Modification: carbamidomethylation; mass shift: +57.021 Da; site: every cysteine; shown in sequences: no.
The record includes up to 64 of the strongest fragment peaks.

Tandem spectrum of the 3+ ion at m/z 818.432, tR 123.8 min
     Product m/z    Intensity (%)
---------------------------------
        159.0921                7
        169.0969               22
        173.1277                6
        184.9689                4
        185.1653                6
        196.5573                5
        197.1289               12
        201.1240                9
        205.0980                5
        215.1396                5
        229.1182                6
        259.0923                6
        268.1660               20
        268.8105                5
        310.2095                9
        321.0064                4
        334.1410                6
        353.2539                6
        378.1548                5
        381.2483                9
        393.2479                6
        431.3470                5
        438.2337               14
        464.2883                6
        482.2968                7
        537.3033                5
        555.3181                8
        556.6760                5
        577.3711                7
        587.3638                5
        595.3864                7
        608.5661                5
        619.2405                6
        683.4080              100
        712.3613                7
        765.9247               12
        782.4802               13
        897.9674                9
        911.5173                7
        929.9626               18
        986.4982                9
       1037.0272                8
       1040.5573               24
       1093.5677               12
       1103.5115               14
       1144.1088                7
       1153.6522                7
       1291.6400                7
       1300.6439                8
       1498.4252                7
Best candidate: APVLTLSLEGGM[Oxidation]DIEEVPPDKVK - highly likely
Mods: oxidation on M12
Monoisotopic mass: 2452.2771 Da
Explained intensity: 71%
Backbone bonds with an ion: 10 of 22
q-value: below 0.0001
Precursor neutral mass: 2452.274 Da
Order taken from the database: A1-P2, S7-D13, P18-K23
Matched peaks: 169.10 -> b2+, 173.13 -> internal LS-CO, 197.13 -> internal PV, 201.12 -> internal LS, 215.14 -> internal LT, 229.12 -> internal DI, 259.09 -> internal EE, 268.17 -> b3+, 310.21 -> internal PVL, 353.25 -> a4+, 381.25 -> b4+, 438.23 -> internal PPDK, 464.29 -> b5-H2O+, 482.30 -> b5+, 537.30 -> internal PPDKV, 577.37 -> b6-H2O+, 595.39 -> b6+, 683.41 -> y6+, 782.48 -> y7+, 911.52 -> y8+, 929.96 -> y17++, 986.50 -> y18++, 1037.03 -> y19++, 1040.56 -> y9+, 1093.57 -> y20++, 1153.65 -> y10+, 1300.64 -> b13+

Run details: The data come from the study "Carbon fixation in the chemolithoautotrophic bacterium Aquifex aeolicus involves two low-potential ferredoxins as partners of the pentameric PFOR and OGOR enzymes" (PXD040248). The sample was sourced from Aquifex aeolicus. Sample conditions: strain: VF5; material: cells; medium: SME mineral medium with H2/CO2 and thiosulfate; time: late exponential phase; extract: soluble fraction. Protease: trypsin. Setup: Q Exactive, HCD.